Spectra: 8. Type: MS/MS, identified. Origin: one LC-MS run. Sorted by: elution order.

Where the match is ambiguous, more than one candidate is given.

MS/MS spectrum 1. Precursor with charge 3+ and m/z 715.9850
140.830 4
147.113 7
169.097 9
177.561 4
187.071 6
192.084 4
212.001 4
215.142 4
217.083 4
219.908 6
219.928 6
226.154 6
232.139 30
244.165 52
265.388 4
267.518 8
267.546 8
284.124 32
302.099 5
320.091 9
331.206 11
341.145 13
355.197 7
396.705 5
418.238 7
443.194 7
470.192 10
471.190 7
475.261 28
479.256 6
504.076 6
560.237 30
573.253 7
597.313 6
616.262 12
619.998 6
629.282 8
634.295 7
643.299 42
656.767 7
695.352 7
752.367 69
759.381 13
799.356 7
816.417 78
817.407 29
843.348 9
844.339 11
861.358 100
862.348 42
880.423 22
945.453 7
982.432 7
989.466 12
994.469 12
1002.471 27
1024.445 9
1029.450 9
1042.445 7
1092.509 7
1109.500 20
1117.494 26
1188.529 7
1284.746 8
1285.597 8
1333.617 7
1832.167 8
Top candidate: KDENESSAPADGEGGSELQ(deam)PK, 0.99
Modified residues: deamidation on Q19 | Chemical formula: C86H136N24O40 | Calculated monoisotopic mass: 2144.9346 Da | Precursor mass error: -0.6 ppm | Neutral mass: 2144.933 Da
Fragment ions: 861.358 b8 | 816.417 y8 | 244.165 y2 | 643.299 y13²⁺ | 284.124 internal-PAD | 1002.471 y10 | 1117.494 y11 | 341.145 internal-PADG | 759.381 y7 | 616.262 b5 | 844.339 b8-NH3 | 470.192 b4-NH3 | 843.348 b8-H2O | 169.097 internal-AP | 1029.450 b10 | 1285.597 y13 | 634.295 y13-H2O²⁺ | 471.190 b9-NH3²⁺ | 1188.529 y12 | 656.767 b13-H2O²⁺ | 147.113 y1 | 945.453 y9 | 355.197 y3-H2O | 187.071 internal-AD | 226.154 y2-H2O | 302.099 internal-DGE | 217.083 internal-ES

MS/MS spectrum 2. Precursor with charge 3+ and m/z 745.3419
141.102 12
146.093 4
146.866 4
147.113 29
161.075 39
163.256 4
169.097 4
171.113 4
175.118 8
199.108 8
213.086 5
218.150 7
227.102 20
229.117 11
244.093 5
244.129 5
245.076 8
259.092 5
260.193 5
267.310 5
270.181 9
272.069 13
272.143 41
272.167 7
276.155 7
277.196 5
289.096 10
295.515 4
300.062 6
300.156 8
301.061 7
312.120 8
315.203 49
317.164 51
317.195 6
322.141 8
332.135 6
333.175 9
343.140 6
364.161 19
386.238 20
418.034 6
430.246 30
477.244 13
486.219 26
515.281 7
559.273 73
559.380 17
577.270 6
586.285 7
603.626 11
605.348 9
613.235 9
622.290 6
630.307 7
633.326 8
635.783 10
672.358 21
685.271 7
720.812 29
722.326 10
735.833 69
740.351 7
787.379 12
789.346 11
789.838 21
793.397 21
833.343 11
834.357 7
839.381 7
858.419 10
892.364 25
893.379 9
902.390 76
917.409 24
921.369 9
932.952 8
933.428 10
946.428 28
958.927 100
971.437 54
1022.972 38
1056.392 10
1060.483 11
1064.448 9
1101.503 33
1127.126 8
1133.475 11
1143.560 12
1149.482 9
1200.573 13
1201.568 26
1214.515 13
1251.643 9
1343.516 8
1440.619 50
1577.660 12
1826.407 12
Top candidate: (ac)-M(ox)KLPEHPEGGEPEDDEAPAK, 0.90
Modified residues: acetylation on the N-terminus and oxidation on M1 | Chemical formula: C94H144N24O37S | Calculated monoisotopic mass: 2232.9845 Da | Precursor mass error: +8.7 ppm | Neutral mass: 2233.004 Da
Fragment ions: 958.927 y18²⁺ | 902.390 y17²⁺ | 971.437 y9 | 1440.619 y14 | 315.203 y3 | 1022.972 y19²⁺ | 720.812 y14²⁺ | 147.113 y1 | 486.219 y9²⁺ | 386.238 y4 | 364.161 y7-H2O²⁺ | 477.244 internal-LPEH | 1214.515 y12 | 1577.660 y15 | 789.346 y15²⁺ | 1060.483 b9-NH3 | 893.379 y17-H2O²⁺ | 630.307 y6 | 515.281 y5 | 218.150 y2 | 244.093 internal-EGG

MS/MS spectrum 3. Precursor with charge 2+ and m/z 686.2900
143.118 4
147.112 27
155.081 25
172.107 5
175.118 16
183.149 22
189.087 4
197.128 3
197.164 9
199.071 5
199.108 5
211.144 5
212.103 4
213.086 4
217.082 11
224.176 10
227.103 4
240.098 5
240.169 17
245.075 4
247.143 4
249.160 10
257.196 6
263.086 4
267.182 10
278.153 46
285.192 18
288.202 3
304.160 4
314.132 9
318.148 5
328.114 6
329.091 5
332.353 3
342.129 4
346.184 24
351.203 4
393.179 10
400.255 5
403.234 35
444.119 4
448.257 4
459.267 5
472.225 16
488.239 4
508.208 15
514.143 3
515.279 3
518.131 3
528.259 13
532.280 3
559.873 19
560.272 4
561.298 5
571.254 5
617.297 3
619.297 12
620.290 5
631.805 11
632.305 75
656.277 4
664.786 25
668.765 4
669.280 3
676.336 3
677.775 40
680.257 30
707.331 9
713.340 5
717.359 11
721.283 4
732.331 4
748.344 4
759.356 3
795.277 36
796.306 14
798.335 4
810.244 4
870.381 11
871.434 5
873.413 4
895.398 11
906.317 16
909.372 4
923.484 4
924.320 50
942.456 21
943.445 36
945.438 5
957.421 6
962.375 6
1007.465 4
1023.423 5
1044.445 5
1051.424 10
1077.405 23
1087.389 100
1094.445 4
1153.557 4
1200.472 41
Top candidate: (carb)-KIYEDGDDDMK, 0.99
Modified residues: carbamylation on the N-terminus | Chemical formula: C56H86N14O24S | Calculated monoisotopic mass: 1370.5660 Da | Precursor mass error: -0.4 ppm | Neutral mass: 1370.565 Da
Fragment ions: 1087.389 y9 | 924.320 y8 | 278.153 y2 | 1200.472 y10 | 677.775 precursor-NH3²⁺ | 795.277 y7 | 680.257 y6 | 147.112 y1 | 1077.405 b9-NH3 | 285.192 b2 | 906.317 y8-H2O | 508.208 y4 | 217.082 internal-ED-CO | 267.182 b2-H2O | 393.179 y3 | 962.375 b8-NH3 | 257.196 a2 | 172.107 b1 | 560.272 b4-NH3 | 448.257 b3 | 245.075 internal-ED

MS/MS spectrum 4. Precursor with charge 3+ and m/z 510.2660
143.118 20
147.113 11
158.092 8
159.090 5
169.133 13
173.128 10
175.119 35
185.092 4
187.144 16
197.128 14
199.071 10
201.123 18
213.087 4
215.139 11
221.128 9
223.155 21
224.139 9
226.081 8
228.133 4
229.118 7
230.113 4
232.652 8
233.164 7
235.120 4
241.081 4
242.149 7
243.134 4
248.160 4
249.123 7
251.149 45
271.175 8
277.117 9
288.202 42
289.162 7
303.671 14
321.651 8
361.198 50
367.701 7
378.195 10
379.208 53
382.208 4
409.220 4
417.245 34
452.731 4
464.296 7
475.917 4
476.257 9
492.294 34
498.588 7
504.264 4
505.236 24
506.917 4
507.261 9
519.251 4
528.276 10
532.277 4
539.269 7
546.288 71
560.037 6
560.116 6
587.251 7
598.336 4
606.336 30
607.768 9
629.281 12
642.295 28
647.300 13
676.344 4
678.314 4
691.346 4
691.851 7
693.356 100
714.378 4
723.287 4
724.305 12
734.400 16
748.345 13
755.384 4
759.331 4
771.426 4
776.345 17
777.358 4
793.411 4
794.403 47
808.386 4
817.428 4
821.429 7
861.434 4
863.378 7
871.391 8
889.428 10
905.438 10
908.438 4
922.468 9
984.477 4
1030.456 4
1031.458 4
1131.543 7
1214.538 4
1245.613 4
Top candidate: HLQINQTFEELR at M+1, 0.90
Modified residues: none | Chemical formula: C67H106N20O21 | Calculated monoisotopic mass: 1526.7841 Da | Neutral mass: 1527.776 Da (M+1 peak)
Fragment ions: 693.356 y5 | 546.288 y4 | 379.208 b3 | 361.198 b3-H2O | 794.403 y6 | 251.149 b2 | 288.202 y2 | 175.119 y1 | 417.245 y3 | 492.294 b4 | 606.336 b5 | 223.155 a2 | 734.400 b6 | 303.671 b5²⁺ | 215.139 internal-EL-CO | 905.438 y7-NH3 | 528.276 y4-H2O | 922.468 y7 | 277.117 internal-FE | 221.128 internal-TF-CO | 158.092 y1-NH3 | 271.175 y2-NH3 | 464.296 a4 | 249.123 internal-TF | 242.149 internal-LQ | 367.701 b6²⁺ | 228.133 internal-IN | 409.220 b7-H2O²⁺ | 452.731 y7-H2O²⁺ | 817.428 b7-H2O | 243.134 internal-EL | 504.264 precursor-NH3³⁺ | 230.113 internal-QT

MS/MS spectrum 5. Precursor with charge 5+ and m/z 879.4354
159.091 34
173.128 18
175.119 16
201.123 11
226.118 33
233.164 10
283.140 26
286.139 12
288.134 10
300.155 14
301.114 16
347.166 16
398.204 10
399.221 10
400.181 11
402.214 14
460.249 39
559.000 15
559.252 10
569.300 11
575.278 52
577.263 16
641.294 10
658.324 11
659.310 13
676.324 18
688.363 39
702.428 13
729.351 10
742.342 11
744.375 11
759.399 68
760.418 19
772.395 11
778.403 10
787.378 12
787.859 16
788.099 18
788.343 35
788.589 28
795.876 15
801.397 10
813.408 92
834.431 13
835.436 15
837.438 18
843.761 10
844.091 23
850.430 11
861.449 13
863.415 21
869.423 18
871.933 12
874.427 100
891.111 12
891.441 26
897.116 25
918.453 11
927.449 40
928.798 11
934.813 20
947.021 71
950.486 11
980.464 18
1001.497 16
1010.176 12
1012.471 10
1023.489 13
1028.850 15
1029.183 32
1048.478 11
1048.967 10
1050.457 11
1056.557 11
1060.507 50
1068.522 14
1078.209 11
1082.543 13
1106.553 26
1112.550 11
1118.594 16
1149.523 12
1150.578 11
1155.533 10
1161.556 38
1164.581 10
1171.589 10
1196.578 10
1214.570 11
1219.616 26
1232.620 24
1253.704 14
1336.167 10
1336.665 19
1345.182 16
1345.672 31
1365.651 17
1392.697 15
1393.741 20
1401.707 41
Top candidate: LGEVVNTHGPVEPDKDNIRQEPYTLPQGFTWDALDLGDR at M+1, 0.85
Modified residues: none | Chemical formula: C194H295N53O64 | Calculated monoisotopic mass: 4391.1458 Da | Neutral mass: 4392.141 Da (M+1 peak)
Fragment ions: 874.427 y8 | 759.399 y7 | 575.278 y5 | 1060.507 y9 | 1401.707 b25²⁺ | 460.249 y4 | 688.363 y6 | 1161.556 y10 | 159.091 imm. W | 1029.183 b28³⁺ M+1 | 1345.672 b24²⁺ M+1 | 283.140 internal-PQG | 897.116 b24³⁺ | 1232.620 b12 | 863.415 b23³⁺ | 934.813 b25³⁺ | 1336.665 b24-NH3²⁺ | 1365.651 y12 | 347.166 y3 | 175.119 y1 | 1345.182 b24²⁺ | 795.876 y14²⁺ | 1028.850 b28³⁺ | 1392.697 b25-H2O²⁺ | 300.155 b3 | 787.378 y14-NH3²⁺ | 286.139 internal-GEV | 850.430 b8 | 1336.167 b24-H2O²⁺ | 399.221 b4 | 1164.581 b21²⁺ | 778.403 b15-NH3²⁺

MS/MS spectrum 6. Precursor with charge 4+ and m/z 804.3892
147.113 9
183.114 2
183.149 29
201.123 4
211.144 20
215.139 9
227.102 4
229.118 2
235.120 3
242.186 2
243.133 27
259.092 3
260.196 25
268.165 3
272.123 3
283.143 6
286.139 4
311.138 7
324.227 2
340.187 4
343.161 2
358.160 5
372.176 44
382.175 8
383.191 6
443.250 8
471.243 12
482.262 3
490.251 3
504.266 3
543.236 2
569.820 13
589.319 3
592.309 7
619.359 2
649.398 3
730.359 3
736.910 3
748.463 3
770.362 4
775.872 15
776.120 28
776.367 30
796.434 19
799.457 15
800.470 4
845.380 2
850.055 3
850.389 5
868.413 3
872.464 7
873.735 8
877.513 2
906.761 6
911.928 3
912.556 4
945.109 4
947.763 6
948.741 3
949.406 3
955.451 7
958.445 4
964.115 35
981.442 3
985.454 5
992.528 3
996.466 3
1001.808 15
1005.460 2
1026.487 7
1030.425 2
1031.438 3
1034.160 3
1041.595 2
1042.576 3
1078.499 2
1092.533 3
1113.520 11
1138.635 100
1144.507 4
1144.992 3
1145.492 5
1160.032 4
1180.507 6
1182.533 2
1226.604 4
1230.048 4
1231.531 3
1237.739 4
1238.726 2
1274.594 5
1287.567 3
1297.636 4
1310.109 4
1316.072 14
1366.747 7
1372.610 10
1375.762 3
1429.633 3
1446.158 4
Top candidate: LPIGDVATQYFADRDMFC(cam)AGRVPEEDLK at M+1, 0.90
Modified residues: carbamidomethylation on C18 | Chemical formula: C141H217N37O45S2 | Calculated monoisotopic mass: 3212.5271 Da | Neutral mass: 3213.528 Da (M+1 peak)
Fragment ions: 964.115 y25³⁺ | 776.367 y13²⁺ | 183.149 a2 | 776.120 y27⁴⁺ M+1 | 260.196 y2 | 211.144 b2 | 775.872 y27⁴⁺ | 1001.808 y26³⁺ | 147.113 y1 | 873.735 y22³⁺ | 382.175 internal-YFA | 383.191 internal-PIGD | 906.761 y23³⁺ | 850.389 y21³⁺ M+1 | 358.160 internal-EDL | 985.454 b26³⁺ | 1274.594 y21²⁺ | 286.139 internal-IGD | 945.109 y24³⁺ | 1310.109 y22²⁺ | 1160.032 y19²⁺ | 1034.160 y27³⁺ | 272.123 internal-GDV | 730.359 y6 | 911.928 y15²⁺ | 996.466 y17-NH3²⁺ | 268.165 internal-PIG | 482.262 internal-PIGDV | 850.055 y21³⁺ | 504.266 y4 | 242.186 y2-H2O | 1078.499 y18²⁺ | 324.227 b3 | 343.161 internal-GDVA

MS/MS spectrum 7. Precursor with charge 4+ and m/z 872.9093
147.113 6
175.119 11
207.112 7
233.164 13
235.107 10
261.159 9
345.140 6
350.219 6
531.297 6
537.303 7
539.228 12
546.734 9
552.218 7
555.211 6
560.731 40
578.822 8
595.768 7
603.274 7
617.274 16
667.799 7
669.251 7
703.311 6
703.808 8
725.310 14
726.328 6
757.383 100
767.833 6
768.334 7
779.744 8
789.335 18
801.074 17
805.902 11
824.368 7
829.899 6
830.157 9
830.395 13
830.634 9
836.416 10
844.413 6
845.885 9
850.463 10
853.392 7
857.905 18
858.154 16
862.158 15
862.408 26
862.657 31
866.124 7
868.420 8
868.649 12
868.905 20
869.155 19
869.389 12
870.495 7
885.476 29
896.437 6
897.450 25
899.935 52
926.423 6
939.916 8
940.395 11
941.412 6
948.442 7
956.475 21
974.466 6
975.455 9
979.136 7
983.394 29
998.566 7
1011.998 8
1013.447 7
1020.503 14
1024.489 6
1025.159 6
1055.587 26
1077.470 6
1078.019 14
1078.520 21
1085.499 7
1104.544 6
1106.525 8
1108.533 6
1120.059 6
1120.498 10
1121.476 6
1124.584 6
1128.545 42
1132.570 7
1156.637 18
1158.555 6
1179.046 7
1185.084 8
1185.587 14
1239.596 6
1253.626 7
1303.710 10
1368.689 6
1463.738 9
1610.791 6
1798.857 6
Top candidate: (carb)-EGSTHNWQHITDQIGMFC(cam)FTGLKPEQVER, 0.99
Modified residues: carbamylation on the N-terminus and carbamidomethylation on C18 | Chemical formula: C151H226N44O48S2 | Calculated monoisotopic mass: 3487.6038 Da | Precursor mass error: +1.2 ppm | Neutral mass: 3487.608 Da
Fragment ions: 757.383 y6 | 899.935 y15²⁺ | 1128.545 y19²⁺ | 560.731 b9²⁺ | 885.476 y7 | 983.394 b8 | 862.408 y14-H2O²⁺ | 1055.587 y9 | 956.475 y16²⁺ | 1078.520 y18²⁺ M+1 | 868.905 precursor-NH3⁴⁺ M+1 | 869.155 precursor-NH3⁴⁺ M+2 | 789.335 b13²⁺ | 1156.637 y10 | 617.274 b10²⁺ | 1185.587 y20²⁺ M+1 | 725.310 b12²⁺ | 1078.019 y18²⁺ | 1020.503 y17²⁺ | 868.649 precursor-NH3⁴⁺ | 175.119 y1 | 805.902 y13²⁺ | 1303.710 y11 | 845.885 b14²⁺ | 1463.738 y12 | 830.157 y28⁴⁺ M+1 | 578.822 y10²⁺ | 939.916 b16²⁺ | 1011.998 y17-NH3²⁺ | 1185.084 y20²⁺ | 998.566 y8 | 669.251 b6 | 1013.447 b17²⁺ | 1253.626 y21²⁺ | 667.799 b11²⁺ | 552.218 b9-NH3²⁺ | 1024.489 y25³⁺ | 531.297 y4 | 829.899 y28⁴⁺ | 345.140 internal-TDQ | 1798.857 y15 | 555.211 b5 | 1610.791 y13

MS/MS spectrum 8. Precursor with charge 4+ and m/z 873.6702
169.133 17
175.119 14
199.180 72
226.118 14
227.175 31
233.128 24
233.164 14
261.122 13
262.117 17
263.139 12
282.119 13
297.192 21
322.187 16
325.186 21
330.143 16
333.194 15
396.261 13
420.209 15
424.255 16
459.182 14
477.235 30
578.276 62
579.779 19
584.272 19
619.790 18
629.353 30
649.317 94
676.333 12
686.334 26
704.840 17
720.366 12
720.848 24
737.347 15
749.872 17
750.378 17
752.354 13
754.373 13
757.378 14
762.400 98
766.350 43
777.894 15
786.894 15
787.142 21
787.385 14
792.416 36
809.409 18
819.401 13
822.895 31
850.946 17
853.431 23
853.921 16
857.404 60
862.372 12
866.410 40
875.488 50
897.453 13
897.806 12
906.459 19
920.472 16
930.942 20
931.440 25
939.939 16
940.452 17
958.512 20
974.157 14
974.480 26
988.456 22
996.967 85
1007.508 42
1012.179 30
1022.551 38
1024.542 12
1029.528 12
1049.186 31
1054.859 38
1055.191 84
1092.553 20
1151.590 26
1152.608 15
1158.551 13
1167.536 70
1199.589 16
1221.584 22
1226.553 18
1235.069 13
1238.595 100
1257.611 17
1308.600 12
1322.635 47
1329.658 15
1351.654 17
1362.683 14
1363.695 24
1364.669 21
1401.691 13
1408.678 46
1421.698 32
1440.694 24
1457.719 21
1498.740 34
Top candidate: PSHLVDAHTAEVNC(cam)LSFNPYSEFILATGSADK at M+1, 0.90
Modified residues: carbamidomethylation on C14 | Chemical formula: C154H232N40O51S | Calculated monoisotopic mass: 3489.6511 Da | Neutral mass: 3490.652 Da (M+1 peak)
Fragment ions: 762.400 y8 | 649.317 y7 | 996.967 b18²⁺ | 578.276 y6 | 857.404 b16-H2O²⁺ | 875.488 y9 | 766.350 b14²⁺ | 866.410 b16²⁺ | 1022.551 y10 | 1498.740 y14 | 1421.698 b25²⁺ | 822.895 b15²⁺ | 477.235 y5 | 1151.590 y11 | 686.334 b13²⁺ | 931.440 b17-NH3²⁺ | 1221.584 y12-NH3 | 988.456 b18-NH3²⁺ | 930.942 b17-H2O²⁺ | 579.779 b11²⁺ | 1226.553 b22-NH3²⁺ | 1257.611 b12 | 750.378 y14²⁺ M+1 | 940.452 b9-H2O | 749.872 y14²⁺ | 939.939 b17²⁺ | 420.209 y4 | 737.347 internal-PYSEFI | 1235.069 b22²⁺ | 1158.551 b11 | 1401.691 y13 | 720.366 b7 | 1308.600 b23²⁺ | 1029.528 b10

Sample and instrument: The sample derives from Homo sapiens. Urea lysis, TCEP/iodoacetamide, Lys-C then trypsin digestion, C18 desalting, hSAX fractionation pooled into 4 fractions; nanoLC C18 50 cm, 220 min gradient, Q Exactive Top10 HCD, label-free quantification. Conditions of this sample: strain: NB4; material: cells; medium: RPMI-1640; method: label-free nanoLC-MS/MS, Q Exactive, Top10 HCD. Proteolysis: trypsin. Tandem mass spectra were obtained by HCD.